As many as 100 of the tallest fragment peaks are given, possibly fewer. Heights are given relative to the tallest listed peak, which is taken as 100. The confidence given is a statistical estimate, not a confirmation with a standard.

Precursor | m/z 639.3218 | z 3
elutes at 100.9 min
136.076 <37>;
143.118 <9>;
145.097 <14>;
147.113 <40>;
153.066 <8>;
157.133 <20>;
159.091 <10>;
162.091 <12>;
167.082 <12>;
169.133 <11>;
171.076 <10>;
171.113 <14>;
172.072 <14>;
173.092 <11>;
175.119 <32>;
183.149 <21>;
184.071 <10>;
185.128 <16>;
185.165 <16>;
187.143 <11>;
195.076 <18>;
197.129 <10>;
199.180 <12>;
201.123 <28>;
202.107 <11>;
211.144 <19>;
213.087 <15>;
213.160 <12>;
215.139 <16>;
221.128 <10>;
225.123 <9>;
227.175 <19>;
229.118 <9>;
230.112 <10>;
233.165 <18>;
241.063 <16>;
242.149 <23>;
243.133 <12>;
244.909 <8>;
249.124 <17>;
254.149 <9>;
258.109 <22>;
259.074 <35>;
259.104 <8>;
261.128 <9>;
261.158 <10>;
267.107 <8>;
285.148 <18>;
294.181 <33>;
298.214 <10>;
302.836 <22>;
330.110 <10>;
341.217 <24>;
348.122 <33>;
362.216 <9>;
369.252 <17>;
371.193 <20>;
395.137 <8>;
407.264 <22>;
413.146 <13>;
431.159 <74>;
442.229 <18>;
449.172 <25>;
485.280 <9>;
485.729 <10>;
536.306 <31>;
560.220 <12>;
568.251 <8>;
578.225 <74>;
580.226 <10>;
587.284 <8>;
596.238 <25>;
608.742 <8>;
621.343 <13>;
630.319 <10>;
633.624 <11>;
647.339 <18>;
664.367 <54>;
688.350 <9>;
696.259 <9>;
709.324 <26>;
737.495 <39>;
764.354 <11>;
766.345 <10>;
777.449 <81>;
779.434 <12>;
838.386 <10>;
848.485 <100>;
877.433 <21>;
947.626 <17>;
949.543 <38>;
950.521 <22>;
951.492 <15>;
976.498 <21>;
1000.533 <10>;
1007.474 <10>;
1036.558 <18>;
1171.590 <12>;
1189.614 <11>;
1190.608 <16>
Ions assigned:
147.11	y1 +K
294.18	y2 +F
407.26	y3 +L
536.31	y4 +E
664.37	y5 +Q
777.45	y6 +I
848.49	y7 +A
949.54	y8 +T
1036.56	y9 +S
348.12	b3 +(+26)-M(ox)SS
449.17	b4 +T
596.24	b5 +F
709.32	b6 +I
766.35	b7 +G
647.34	y5-NH3
1189.61	y11-H2O
1190.61	y11-NH3
330.11	b3-H2O
431.16	b4-H2O
578.23	b5-H2O
259.10	int(GNS)
371.19	int(IQE)
442.23	int(AIQE)
Plausible peptides:
1. (+26)-M(ox)SSTFIGNSTAIQELFK (prob. 0.90)
Precursor mass error: +2.0 ppm | Explained intensity: 41% | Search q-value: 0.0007 | Taxon: Mus musculus | Precursor neutral mass: 1914.944 Da | Residues the ladder does not order: M1-S3

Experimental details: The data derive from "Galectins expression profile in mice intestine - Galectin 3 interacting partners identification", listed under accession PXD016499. The sample was taken from Mus musculus. Experimental condition: strain: C57BL/6; material: jejunum enterocytes. Digestion enzyme: trypsin. The experiment used HCD for fragmentation.